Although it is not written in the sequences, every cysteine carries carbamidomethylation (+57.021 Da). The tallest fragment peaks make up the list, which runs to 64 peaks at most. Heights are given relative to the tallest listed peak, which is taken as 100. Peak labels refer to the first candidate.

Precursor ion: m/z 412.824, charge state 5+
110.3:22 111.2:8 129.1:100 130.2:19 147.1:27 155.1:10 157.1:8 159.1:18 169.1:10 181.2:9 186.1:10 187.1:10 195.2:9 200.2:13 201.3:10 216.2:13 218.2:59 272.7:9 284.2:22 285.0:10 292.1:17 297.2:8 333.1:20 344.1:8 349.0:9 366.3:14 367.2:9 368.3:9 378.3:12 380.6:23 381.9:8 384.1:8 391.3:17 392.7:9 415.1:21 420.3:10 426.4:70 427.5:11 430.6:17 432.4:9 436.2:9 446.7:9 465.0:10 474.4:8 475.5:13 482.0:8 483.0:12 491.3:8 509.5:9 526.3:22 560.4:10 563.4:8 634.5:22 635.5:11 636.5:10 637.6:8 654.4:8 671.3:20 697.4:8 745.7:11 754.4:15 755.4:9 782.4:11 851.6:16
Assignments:
y(1) +K: 147.1
y(2) +A: 218.2
y(3) +D: 333.1
y(4) +V: 432.4
y(5) +K: 560.4
y(6) +H: 697.4
y(7) +G: 754.4
y(8) +P: 851.6
y(8)^2: 426.4
y(9)^2 +L: 483.0
y(11)^3 +GQ: 384.1
y(15)^2: 745.7
y(1)-H2O: 129.1
y(2)-H2O: 200.2
b(2)-H2O: 169.1
b(3)-H2O: 297.2
a(2): 159.1
y(7) iso1: 755.4
Leading candidate: VSQGAKPGEGGQLPGHKVDAK [firm]
Mods: none; Share of listed intensity explained: 43%; Observed mass: 2059.084 Da; Residues the ladder does not order: V1-K6, P7-G10, G11-Q12

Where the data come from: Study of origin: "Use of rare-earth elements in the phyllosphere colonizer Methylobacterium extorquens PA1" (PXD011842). Sample: Methylorubrum extorquens PA1. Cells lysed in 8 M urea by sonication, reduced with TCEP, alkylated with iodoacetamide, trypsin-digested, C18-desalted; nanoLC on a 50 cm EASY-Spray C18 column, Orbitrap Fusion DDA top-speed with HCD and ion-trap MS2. Sample conditions: strain: PA1; material: bacterial cells; setting: in planta (Arabidopsis thaliana phyllosphere). Proteins were cut into peptides with trypsin. MS2 spectra: HCD, acquired on Orbitrap Fusion. Fragments were measured at unit resolution, so match them within 0.5 m/z.